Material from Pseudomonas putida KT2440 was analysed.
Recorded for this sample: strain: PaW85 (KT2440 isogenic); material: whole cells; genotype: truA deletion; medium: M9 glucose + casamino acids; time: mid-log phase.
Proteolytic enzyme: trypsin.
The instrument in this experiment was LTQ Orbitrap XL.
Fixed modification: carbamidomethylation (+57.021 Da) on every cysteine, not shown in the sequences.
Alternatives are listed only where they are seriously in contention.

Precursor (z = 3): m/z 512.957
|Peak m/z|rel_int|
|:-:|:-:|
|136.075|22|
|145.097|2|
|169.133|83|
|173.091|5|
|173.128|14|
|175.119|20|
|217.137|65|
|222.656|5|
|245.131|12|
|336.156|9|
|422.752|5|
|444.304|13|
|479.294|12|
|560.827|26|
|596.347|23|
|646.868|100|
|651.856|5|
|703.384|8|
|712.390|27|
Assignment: LMTAYIATLDIRR
Confidence in the match: 99%
Alternative assignments: none in contention
Organism: Pseudomonas putida | Residues whose order the peaks leave open: A7-D10, I11-R12
Identified fragments:
646.868 y11^2
217.137 a2
712.390 y12^2
560.827 y9^2
596.347 y10^2
136.075 immonium Y
175.119 y1
444.304 y3
479.294 y8^2
245.131 b2
336.156 internal TAY
703.384 y12-H2O^2
222.656 y3^2
422.752 y7^2
173.091 internal TA
145.097 internal TA-CO